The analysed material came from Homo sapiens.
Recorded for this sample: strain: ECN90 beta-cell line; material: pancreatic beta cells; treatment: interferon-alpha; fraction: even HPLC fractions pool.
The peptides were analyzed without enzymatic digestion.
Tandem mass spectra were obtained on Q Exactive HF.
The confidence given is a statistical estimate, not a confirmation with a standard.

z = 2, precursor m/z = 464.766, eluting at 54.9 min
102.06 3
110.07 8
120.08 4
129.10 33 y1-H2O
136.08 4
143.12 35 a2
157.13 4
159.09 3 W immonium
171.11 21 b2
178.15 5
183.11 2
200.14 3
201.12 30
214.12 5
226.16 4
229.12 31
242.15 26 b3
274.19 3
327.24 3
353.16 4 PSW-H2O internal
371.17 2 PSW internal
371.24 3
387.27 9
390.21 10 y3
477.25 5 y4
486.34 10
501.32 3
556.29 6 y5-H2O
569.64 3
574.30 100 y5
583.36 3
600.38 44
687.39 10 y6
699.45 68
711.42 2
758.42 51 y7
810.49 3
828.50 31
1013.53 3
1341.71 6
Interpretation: AVAIPSWGK
Est. probability: 99%
Molecular formula: C44H69N11O11
Matched intensity: 51%
From protein: Lanosterol synthase (LSS, P48449)
Location: 186-194
Another precursor seems to contribute: VEVNVIRV, 2+, precursor 464.28. Ions: b2 229.12, y2 274.19, y3 387.27, y4 486.34, y5 600.38, y6 699.45, b7 810.49, y7 828.50